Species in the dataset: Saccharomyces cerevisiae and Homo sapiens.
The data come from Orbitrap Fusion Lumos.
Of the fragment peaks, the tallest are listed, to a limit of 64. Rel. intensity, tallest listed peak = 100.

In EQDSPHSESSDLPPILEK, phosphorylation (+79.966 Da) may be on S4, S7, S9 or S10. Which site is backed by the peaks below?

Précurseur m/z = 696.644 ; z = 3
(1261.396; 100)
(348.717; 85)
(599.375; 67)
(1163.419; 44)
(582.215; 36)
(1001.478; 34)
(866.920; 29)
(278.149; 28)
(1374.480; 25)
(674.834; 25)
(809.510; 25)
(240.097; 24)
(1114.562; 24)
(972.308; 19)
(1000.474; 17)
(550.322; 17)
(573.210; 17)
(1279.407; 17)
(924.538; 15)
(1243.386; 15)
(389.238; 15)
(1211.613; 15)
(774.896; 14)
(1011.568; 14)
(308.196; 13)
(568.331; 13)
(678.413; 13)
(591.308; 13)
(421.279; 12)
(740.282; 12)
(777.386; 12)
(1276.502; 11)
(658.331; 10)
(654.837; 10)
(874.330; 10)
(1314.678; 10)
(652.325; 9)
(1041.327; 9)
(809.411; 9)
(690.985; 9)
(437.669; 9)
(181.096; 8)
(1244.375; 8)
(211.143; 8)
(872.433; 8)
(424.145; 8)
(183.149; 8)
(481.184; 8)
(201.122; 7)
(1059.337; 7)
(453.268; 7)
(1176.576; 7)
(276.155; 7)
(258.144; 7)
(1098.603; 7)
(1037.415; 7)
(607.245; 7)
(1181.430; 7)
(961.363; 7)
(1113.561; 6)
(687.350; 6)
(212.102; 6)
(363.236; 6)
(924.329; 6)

Localization to S4 is in line with y14^2 at 774.896 and y12 at 1314.678; localization to S7 is not. Localization to S4 is in line with y14^2 at 774.896, y10 at 1098.603 and y12 at 1314.678; localization to S9 is not. A modification at S4 accounts for y14^2 at 774.896, y9 at 1011.568 and y12 at 1314.678, whereas one at S10 does not. The modified site is S4, giving EQDS(+79.97)PHSESSDLPPILEK.

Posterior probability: 99%
Fragment ions:
183.15 LP-28 internal
211.14 LP internal
240.10 b2-18
258.14 y2-18
276.16 y2
308.20 LPP internal
348.72 y6^2
389.24 y3
421.28 LPPI internal
453.27 PILE internal
550.32 PPILE internal
599.38 y5
678.41 y6-18
774.90 y14^2
809.41 y15-98^2
809.51 y7
866.92 y16-98^2
924.54 y8
972.31 b8-18
1011.57 y9
1059.34 b9-18
1098.60 y10
1181.43 b11-98
1261.40 b11-18
1279.41 b11
1314.68 y12
1374.48 b12-18